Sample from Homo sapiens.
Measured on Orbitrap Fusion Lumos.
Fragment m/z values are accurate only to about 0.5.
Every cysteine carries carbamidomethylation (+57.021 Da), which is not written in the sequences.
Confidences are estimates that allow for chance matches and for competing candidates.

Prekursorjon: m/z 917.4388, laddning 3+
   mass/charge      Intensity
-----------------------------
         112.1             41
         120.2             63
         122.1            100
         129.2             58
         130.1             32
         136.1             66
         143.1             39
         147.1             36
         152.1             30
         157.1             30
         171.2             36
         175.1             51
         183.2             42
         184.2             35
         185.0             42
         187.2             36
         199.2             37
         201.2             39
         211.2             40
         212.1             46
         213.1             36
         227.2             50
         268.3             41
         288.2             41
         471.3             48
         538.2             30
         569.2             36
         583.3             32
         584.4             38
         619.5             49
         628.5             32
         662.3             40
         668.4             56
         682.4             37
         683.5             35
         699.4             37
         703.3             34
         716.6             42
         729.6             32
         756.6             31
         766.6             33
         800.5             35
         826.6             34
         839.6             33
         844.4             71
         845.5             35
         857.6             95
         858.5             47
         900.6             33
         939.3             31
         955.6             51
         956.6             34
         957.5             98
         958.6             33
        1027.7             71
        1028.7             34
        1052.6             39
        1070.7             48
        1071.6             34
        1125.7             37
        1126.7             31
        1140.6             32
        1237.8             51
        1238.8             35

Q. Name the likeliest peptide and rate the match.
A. SPGGSSGGEGALIGSGGSPLGLGTDIGGS(ph)IR
Est. probability: 99%
Runners-up: -

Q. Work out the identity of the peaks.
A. 157.1 is a_2 or y_1-H2O, 175.1 is y_1, 185.0 is b_2, 288.2 is y_2, 471.3 is y_5-H3PO4, 569.2 is y_5, 584.4 is y_6-H3PO4, 682.4 is y_6, 699.4 is y_7-H3PO4 or b_18-H2O++, 800.5 is y_8-H3PO4, 844.4 is b_11, 845.5 is b_11 13C, 857.6 is y_9-H3PO4, 858.5 is y_9-H3PO4 13C, 955.6 is y_9, 956.6 is y_9 13C, 957.5 is b_12, 958.6 is b_12 13C, 1027.7 is y_11-H3PO4, 1028.7 is y_11-H3PO4 13C, 1070.7 is b_13, 1071.6 is b_13 13C, 1125.7 is y_11, 1126.7 is y_11 13C, 1237.8 is y_13-H3PO4

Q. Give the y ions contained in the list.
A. y1, y2, y5, y6, y9 and y11.

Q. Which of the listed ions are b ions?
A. b2, b11, b12 and b13.